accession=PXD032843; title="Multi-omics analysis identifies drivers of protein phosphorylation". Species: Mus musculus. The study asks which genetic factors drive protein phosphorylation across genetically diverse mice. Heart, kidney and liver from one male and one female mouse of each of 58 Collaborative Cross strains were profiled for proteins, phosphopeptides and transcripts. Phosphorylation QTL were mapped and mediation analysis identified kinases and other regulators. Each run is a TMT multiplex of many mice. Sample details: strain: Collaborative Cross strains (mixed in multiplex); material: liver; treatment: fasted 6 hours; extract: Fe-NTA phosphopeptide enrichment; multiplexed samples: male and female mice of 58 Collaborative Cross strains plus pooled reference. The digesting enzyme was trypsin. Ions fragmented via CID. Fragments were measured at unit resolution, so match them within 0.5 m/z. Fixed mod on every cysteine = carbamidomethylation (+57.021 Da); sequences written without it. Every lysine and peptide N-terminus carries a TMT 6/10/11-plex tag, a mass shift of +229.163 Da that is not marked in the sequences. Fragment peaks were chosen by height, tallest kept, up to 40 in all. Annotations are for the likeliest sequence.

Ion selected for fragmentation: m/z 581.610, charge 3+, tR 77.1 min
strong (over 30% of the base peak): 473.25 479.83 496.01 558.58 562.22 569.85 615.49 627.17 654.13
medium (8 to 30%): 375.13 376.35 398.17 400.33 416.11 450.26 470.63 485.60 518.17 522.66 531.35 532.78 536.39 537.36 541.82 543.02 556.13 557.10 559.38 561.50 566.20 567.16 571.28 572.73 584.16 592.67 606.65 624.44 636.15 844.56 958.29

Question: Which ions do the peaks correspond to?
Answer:
- 398.17: y(4)-H3PO4
- 400.33: b(2)
- 450.26: y(8)(2+)
- 479.83: b(7)(2+)
- 496.01: y(4)
- 531.35: y(10)-H3PO4(2+) or y(9)(2+)
- 536.39: b(8)-H2O(2+)
- 556.13: y(6)-H3PO4
- 566.20: b(4)-H2O
- 567.16: y(5)
- 584.16: b(4)
- 615.49: b(10)-H2O(2+)
- 624.44: b(10)(2+)
- 636.15: y(6)-H2O
- 654.13: y(6)
- 844.56: b(6)
- 958.29: b(7)

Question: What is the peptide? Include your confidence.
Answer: GLPSPYNMSAPGS(ph)R (0.90); else GLPSPYNMS(ph)APGSR (0.05)
These differ only in where the modification sits.